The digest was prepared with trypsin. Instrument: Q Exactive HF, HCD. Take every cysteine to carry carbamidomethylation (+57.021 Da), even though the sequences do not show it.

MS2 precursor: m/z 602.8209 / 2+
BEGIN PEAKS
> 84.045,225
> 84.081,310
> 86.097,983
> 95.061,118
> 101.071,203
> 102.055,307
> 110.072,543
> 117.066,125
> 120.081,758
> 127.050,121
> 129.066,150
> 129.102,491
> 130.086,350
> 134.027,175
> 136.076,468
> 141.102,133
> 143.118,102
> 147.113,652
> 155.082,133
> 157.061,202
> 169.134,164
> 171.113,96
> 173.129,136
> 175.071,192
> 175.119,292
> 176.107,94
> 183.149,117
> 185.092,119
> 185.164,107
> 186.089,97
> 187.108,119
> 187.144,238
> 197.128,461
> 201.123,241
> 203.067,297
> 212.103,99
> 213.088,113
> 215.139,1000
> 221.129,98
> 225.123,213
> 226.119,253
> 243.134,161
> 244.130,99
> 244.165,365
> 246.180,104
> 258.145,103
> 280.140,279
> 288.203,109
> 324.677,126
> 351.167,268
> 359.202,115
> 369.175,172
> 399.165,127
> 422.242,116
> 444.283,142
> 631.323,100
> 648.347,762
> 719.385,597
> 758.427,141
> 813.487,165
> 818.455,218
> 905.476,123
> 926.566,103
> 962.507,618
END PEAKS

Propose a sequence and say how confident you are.
EIGSVAPQFTR [high]

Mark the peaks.
- immonium E-H2O, 84.045
- immonium L/I, 86.097
- immonium Q, 101.071
- a1, 102.055
- immonium F, 120.081
- y1, 175.119
- a2, 215.139
- b2-H2O, 225.123
- internal GSV-H2O, 226.119
- b2, 243.134
- internal GSV, 244.130
- internal IGS, 258.145
- y5++, 324.677
- b4-H2O, 369.175
- y5-NH3, 631.323
- y5, 648.347
- y6, 719.385
- y7, 818.455
- y8, 905.476
- y9, 962.507
Probable co-eluting peptide: AAHILIIDSPR, charge 2, m/z 603.35; its peaks: b3 280.140, y3 359.202, y7 813.487, y8 926.566